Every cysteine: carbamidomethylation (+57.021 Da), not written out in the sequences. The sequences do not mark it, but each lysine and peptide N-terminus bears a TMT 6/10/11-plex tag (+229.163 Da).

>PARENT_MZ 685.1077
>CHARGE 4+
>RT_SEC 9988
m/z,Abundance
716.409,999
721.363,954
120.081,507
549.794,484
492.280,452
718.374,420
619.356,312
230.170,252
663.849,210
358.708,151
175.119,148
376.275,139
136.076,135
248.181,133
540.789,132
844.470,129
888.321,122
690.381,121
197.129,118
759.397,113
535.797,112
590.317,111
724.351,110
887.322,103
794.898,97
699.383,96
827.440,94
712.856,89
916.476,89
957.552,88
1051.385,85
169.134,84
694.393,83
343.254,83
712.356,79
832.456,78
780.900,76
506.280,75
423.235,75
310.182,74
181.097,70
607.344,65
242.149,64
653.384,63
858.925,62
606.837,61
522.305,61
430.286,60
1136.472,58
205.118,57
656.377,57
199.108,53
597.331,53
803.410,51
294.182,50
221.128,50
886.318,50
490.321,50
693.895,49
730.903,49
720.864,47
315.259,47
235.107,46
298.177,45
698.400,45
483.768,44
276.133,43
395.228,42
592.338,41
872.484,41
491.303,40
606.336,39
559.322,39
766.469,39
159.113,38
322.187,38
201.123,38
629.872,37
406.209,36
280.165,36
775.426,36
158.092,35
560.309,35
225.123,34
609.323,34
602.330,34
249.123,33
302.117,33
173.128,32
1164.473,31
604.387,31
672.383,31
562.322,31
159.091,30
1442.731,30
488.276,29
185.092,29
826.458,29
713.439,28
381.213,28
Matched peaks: y1 +R at 175.119, y2 +F at 322.187, y3 +T at 423.235, y4 +V at 522.305, y5 +P at 619.356, y5^2+ at 310.182, y6 +P at 716.409, y6^2+ at 358.708, y7 +Q at 844.470, y8 +L at 957.552, b1 +L at 343.254, b2 +S at 430.286, b3 +C at 590.317, b4 +Q at 718.374, y1-17 at 158.092, y3-17 at 406.209, y5-17 at 602.330, y6-18 at 698.400, y6-17 at 699.383, y7-18 at 826.458, y7-17 at 827.440, a1 at 315.259, a3 at 562.322, a4 at 690.381, internal PVT-18 at 280.165, internal PPV at 294.182, internal PVT at 298.177, internal PPVT at 395.228, imm. F at 120.081, cleaved tag at 230.170
Peptide call: LSCQPM[Oxidation]LSLDDFQLQPPVTFR
ID confidence: high
Elemental formula: C119[13C]4H194N29[15N]O36S2
Monoisotopic mass: 2736.3818 Da
Bonds covered: 12 of 20
Organism: Homo sapiens
Order taken from the database: P5-Q13

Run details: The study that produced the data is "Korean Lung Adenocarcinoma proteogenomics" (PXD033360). The sample derives from Homo sapiens. Recorded for this sample: material: lung tissue; clinical group: never-smoker lung adenocarcinoma without EGFR or ALK alteration; extract: tryptic peptides, high-pH reversed-phase fraction, global proteome; fraction: 13. The protease used was trypsin. Spectra were recorded on Q Exactive using HCD fragmentation.